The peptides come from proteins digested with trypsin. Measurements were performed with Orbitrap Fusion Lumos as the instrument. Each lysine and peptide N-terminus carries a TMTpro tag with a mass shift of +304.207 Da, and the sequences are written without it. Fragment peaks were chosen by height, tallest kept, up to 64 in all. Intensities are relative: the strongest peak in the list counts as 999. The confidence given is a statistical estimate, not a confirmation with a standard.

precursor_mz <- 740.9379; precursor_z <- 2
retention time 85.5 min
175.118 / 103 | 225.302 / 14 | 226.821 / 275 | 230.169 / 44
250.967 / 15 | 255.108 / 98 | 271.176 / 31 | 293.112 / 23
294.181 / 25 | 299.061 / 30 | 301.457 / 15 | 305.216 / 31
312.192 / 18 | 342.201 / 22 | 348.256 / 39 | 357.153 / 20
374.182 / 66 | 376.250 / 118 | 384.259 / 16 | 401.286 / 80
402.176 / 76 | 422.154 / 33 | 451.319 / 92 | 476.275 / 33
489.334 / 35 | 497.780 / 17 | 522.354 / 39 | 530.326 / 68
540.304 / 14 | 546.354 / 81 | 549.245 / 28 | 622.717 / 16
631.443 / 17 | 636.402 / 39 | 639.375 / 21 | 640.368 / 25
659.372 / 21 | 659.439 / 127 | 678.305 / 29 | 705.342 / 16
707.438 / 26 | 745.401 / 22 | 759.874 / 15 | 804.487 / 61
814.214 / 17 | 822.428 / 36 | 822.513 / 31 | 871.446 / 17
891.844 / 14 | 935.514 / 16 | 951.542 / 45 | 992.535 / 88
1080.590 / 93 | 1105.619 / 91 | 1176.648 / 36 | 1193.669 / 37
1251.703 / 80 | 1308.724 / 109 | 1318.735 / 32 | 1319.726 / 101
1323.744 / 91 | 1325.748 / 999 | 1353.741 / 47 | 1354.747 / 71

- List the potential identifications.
  1. AIGIYEELLR - 0.99

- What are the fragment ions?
  y1 +R 175.118, y3 +LL 401.286, y4 +E 530.326, y5 +E 659.372, y6 +Y 822.428, y7 +I 935.514, y8 +G 992.535, y9 +I 1105.619, b1 +A 376.250, b2 +I 489.334, b3 +G 546.354, b4 +I 659.439, b6 +YE 951.542, b7 +E 1080.590, b8 +L 1193.669, y2-NH3 271.176, y3-NH3 384.259, b5-H2O 804.487, a1 348.256, a4 631.443, YEE internal 422.154

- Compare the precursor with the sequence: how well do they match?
  That is an error of -0.6 ppm, since the calculated m/z is 740.9384.

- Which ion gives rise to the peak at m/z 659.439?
  m/z 659.439 is due to b4, that is, the first 4 residues (AIGI), charge 1+.

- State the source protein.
  Adventurous gliding motility protein U (Bd0417, Q6MQP3), residues 94 to 103.

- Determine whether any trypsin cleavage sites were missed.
  Missed sites: 0.